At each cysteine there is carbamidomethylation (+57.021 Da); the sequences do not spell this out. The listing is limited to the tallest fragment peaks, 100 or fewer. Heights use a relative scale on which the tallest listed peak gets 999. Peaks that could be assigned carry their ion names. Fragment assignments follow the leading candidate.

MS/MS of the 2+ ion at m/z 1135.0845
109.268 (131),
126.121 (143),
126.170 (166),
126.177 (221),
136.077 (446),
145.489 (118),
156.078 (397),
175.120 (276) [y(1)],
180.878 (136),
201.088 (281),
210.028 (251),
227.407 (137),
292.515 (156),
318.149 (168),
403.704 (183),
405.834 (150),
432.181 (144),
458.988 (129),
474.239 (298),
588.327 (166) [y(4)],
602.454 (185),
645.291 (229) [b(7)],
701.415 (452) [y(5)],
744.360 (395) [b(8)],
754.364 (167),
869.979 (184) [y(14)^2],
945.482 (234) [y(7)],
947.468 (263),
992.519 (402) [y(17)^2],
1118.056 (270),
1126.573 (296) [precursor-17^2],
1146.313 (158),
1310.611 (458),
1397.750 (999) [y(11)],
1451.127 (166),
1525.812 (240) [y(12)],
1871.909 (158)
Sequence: AVDSSANVQPQKVEDIWNLR, probability 90%
Formula: C98H157N29O33
Precursor mass error: +2.0 ppm
Bonds covered: 9 of 19
Protein match: Sulfite oxidase (Mp_3g16210, A0AAF6B1D1)
Position in protein: 361-380
Protein's organism: Marchantia polymorpha
Residues whose order the peaks leave open: A1-D3, S4-A6, P10-V13, E14-D15, W17-L19

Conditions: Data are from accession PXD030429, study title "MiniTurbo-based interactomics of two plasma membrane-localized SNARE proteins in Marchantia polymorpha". Material from Marchantia polymorpha was analysed. Streptavidin or Myc-Trap pulldown, on-bead trypsin digestion, stage-tip desalting; nanoLC C18 (EASY-nLC) coupled to Q Exactive (Plus), DDA Top10/Top15 HCD. Peptides were produced with trypsin as the protease. Run on Q Exactive, fragmented with HCD.